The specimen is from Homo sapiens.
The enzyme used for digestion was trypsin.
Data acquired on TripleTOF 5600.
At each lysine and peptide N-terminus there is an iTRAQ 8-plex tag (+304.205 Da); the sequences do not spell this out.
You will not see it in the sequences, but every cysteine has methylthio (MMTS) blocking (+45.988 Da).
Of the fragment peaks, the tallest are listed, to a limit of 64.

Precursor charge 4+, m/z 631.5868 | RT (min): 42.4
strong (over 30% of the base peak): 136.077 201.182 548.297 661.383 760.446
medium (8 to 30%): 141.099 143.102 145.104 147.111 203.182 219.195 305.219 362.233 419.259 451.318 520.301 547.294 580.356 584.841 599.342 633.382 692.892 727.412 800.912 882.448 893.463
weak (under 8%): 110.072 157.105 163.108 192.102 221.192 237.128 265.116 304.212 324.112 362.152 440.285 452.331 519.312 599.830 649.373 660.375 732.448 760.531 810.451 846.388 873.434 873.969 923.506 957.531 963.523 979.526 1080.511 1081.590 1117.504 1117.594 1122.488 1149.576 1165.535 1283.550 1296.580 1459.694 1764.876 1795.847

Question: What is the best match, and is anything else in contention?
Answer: GGELVYTDSEARDVFEK
Confidence: 99%
Other contenders: none

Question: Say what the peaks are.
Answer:
  136.077 imm. Y
  265.116 int YT
  362.233 b1
  419.259 b2
  451.318 y1
  520.301 a3
  548.297 b3
  580.356 y2
  584.841 y7^2
  633.382 a4
  661.383 b4
  760.446 b5
  800.912 y11^2
  873.434 y12-H2O^2
  882.448 y12^2
  923.506 b6
  979.526 y14-H2O^2

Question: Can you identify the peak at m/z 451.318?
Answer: m/z 451.318 is y1: the last residue (K), charge 1+.